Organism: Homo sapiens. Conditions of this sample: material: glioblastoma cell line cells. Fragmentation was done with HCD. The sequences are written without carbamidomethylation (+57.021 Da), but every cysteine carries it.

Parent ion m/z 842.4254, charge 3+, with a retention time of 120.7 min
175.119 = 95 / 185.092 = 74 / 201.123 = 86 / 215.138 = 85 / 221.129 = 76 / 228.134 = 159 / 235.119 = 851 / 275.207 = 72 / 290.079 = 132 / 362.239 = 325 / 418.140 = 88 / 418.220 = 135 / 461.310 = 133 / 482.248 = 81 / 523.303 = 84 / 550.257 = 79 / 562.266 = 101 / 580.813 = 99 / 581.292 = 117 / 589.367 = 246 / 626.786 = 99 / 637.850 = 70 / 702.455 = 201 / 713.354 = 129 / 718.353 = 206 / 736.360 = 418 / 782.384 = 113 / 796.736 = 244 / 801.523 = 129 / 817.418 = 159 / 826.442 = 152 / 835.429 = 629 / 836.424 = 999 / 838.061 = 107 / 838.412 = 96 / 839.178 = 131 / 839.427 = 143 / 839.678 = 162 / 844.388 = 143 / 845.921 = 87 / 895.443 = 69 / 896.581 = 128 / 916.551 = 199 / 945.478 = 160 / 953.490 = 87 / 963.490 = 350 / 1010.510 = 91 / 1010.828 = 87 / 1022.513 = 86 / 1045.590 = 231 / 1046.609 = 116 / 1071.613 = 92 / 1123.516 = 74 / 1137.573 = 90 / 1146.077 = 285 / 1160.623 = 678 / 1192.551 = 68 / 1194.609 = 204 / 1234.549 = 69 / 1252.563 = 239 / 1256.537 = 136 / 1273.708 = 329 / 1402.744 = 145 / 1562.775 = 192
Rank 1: HPSVESVVQCEIDEDVIQVSKK 0.99
Modifications: only the fixed ones
Monoisotopic mass: 2524.2479 Da
Error: +2.6 ppm
Share of listed intensity explained: 78%
Protein match: Spermidine synthase (SRM, P19623)
Protein's organism: Homo sapiens
Measured neutral mass: 2524.254 Da
Order not shown by the fragments: S3-E5, S6-V7
Ion assignments:
mz,ion
185.092,int PS
228.134,int VQ
235.119,b2
275.207,y2
290.079,int CE
362.239,y3
418.140,int QCE
418.220,b8(2+)
461.310,y4
482.248,b9(2+)
523.303,y9(2+)
550.257,b5
562.266,b10(2+)
580.813,y10(2+)
589.367,y5
626.786,b11(2+)
702.455,y6
718.353,b7-H2O
736.360,b7
796.736,y21(3+)
801.523,y7
817.418,b8-H2O
835.429,b8
836.424,precursor-H2O(3+)
845.921,y14(2+)
895.443,y15(2+)
916.551,y8
945.478,b9-H2O
963.490,b9
1045.590,y9
1123.516,b10
1137.573,y20-NH3(2+)
1146.077,y20(2+)
1160.623,y10
1194.609,y21(2+)
1234.549,b11-H2O
1252.563,b11
1273.708,y11
1402.744,y12
1562.775,y13